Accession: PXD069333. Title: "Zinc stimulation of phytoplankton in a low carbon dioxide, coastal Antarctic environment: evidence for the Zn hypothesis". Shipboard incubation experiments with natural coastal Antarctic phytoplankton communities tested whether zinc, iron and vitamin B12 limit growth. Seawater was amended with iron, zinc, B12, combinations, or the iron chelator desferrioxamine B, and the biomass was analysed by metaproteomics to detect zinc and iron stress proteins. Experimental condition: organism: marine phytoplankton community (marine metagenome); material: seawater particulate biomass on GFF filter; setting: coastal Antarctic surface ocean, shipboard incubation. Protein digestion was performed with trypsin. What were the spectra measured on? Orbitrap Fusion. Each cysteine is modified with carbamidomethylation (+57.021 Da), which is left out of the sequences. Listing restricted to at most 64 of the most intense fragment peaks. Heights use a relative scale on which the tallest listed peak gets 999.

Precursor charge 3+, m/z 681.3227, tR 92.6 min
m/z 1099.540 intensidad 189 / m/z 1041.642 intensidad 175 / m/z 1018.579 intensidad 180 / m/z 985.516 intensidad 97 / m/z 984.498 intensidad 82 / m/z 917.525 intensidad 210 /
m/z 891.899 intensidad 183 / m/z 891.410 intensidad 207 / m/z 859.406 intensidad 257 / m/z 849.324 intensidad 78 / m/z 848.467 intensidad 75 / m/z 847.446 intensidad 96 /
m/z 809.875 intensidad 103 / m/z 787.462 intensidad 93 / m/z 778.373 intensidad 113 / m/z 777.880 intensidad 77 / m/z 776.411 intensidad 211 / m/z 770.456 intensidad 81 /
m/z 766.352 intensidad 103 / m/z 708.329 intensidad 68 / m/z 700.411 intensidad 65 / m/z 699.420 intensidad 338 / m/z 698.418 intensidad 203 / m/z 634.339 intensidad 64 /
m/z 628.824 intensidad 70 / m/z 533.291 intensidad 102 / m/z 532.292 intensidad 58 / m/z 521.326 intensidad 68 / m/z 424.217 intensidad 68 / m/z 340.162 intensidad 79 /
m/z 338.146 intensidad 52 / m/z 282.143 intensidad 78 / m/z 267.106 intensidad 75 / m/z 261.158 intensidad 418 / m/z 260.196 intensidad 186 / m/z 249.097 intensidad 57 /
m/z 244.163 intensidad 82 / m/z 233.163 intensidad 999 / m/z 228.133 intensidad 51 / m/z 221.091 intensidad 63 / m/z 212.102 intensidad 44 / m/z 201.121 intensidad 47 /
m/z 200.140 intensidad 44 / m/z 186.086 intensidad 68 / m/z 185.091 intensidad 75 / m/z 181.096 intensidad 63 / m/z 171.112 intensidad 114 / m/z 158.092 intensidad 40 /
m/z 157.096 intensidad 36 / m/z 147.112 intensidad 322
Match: FLYSM[+15.9949]EGVN[+0.9840]HAAATSGEIK - 0.98
Modified residues: oxidation on M5 and deamidation on N9; Theoretical neutral mass: 2040.9463 Da; Precursor mass error: +0.0 ppm; Matched intensity: 51%; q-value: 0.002; Precursor neutral mass: 2040.946 Da; Stretches of unproven order: F1-L2, M5-V8, S15-E17
Annotation:
a2	233.16
b2	261.16
y1	147.11
y17-CH4SO^2	859.41
y8	776.41
y17^2	891.41
y11	1099.54
y2	260.20
y15^2	766.35
y16^2	809.88
y5	533.29
y9	847.45
y10	984.50
b3	424.22
y6	634.34
internal GV	157.10